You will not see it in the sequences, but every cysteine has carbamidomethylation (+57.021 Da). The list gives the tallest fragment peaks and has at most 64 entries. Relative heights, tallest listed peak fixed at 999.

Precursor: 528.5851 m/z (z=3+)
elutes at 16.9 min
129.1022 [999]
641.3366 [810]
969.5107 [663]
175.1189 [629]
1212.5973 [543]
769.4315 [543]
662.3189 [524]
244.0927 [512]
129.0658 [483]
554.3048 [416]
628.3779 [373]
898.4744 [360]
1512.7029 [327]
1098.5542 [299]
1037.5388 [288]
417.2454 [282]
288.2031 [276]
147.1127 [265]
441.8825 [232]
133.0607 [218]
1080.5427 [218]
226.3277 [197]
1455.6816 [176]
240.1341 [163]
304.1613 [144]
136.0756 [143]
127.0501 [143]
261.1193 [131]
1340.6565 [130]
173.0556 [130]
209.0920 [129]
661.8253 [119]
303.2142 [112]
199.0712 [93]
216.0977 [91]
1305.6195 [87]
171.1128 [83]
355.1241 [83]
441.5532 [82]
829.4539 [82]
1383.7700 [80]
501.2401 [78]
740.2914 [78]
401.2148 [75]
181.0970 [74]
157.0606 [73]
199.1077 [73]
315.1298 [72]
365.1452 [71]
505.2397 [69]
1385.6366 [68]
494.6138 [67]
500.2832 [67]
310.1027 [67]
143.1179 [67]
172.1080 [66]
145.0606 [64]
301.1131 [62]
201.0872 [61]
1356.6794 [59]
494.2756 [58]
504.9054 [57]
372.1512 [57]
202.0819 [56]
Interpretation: AGDQNEAEKSHLER
Estimated confidence: 0.99
Modified residues: none | Chemical formula: C63H102N22O26 | Mass error: -0.1 ppm | Bond coverage: 13 of 13 | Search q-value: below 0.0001 | Source protein: Na(+)/H(+) exchange regulatory cofactor NHE-RF1 (Nherf1, Q9JJ19) | Species: Rattus norvegicus | Neutral mass: 1582.733 Da | Order not fixed by the main ion series: none
Fragment ions:
  175.1189 y1
  304.1613 y2
  417.2454 y3
  554.3048 y4
  641.3366 y5
  769.4315 y6
  898.4744 y7
  969.5107 y8
  1098.5542 y9
  1212.5973 y10
  1340.6565 y11
  1455.6816 y12
  1512.7029 y13
  504.9054 y13^3+
  129.0658 b2
  244.0927 b3
  372.1512 b4
  1080.5427 y9-18
  661.8253 y11-18^2+
  662.3189 y11-17^2+
  355.1241 b4-17
  216.0977 a3
  145.0606 internal-GD-28
  173.0556 internal-GD
  201.0872 internal-EA
  301.1131 internal-GDQ
  315.1298 internal-NEA
  505.2397 y13^3+ isotope

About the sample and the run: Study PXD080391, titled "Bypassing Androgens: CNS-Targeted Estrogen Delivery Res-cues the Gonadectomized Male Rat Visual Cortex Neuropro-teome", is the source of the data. Organism of origin: Rattus norvegicus. Recorded for this sample: strain: Brown Norway; material: visual cortex; treatment: orchiectomy. Digestion: trypsin. Run on Orbitrap Exploris 480.